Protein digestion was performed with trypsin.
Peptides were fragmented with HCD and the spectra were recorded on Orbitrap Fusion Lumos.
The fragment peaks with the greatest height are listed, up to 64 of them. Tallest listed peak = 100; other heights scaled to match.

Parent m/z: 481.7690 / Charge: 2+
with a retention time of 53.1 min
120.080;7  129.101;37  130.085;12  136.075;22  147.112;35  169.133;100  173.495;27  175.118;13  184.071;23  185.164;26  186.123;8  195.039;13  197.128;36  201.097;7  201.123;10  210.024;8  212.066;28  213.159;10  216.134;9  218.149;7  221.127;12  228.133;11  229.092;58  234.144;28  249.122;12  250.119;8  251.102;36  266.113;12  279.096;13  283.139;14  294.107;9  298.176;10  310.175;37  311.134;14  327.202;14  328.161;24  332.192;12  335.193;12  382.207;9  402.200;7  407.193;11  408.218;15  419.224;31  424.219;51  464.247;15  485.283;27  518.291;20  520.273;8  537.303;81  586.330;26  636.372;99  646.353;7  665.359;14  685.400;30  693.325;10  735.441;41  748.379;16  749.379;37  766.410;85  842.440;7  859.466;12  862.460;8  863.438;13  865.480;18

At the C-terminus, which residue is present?
It is lysine (K).

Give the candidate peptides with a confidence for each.
  PVTFVSNAK (0.99)

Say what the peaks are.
{"y1 +K": 147.112, "y2 +A": 218.149, "y3 +N": 332.192, "y4 +S": 419.224, "y5 +V": 518.291, "y6 +F": 665.359, "y7 +T": 766.410, "y8 +V": 865.480, "b2 +PV": 197.128, "b3 +T": 298.176, "y1-H2O": 129.101, "y1-NH3": 130.085, "y2-NH3": 201.123, "y4-NH3": 402.200, "y7-NH3": 749.379, "a2": 169.133, "F immonium": 120.080}

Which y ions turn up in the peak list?
y1, y2, y3, y4, y5, y6, y7 and y8.

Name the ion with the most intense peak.
Peak at m/z 169.133, assigned a2: the first 2 residues (PV), charge 1+, minus CO.

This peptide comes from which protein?
Beta-glucuronidase (Gusb, P12265), residues 474 to 482.

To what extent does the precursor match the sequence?
Compared with the calculated m/z (481.7689), the error amounts to +0.2 ppm.